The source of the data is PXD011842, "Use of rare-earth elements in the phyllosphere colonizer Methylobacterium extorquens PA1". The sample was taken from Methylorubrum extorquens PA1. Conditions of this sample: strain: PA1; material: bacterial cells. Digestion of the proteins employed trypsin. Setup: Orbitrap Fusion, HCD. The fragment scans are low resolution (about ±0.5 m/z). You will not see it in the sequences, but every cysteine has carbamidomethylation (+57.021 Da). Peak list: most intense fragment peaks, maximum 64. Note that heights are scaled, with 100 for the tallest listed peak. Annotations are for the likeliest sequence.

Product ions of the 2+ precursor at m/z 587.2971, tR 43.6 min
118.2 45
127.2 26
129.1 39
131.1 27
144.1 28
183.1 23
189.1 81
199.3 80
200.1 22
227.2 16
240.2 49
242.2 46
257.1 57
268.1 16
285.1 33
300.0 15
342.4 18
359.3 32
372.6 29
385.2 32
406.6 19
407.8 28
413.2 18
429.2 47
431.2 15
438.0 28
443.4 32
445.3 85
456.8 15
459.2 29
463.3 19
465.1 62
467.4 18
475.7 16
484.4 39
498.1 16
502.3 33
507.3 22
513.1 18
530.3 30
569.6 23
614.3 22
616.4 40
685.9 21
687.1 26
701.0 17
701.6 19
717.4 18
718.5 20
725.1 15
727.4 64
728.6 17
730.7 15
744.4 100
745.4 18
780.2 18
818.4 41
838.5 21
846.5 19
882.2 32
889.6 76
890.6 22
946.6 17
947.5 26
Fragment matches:
257.1,a3
268.1,b3-NH3
285.1,b3
445.3,y4
614.3,b6
889.6,y8
890.6,y8 iso1
946.6,y9
Peptide call: QVGEVTDAAQR (confidence 95%)
Elemental formula: C47H80N16O19
Mass error: +0.9 ppm
Matched intensity: 16%
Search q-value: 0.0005
From protein: Antitoxin (Mchl_5550, B7L378)
Position in protein: 12-22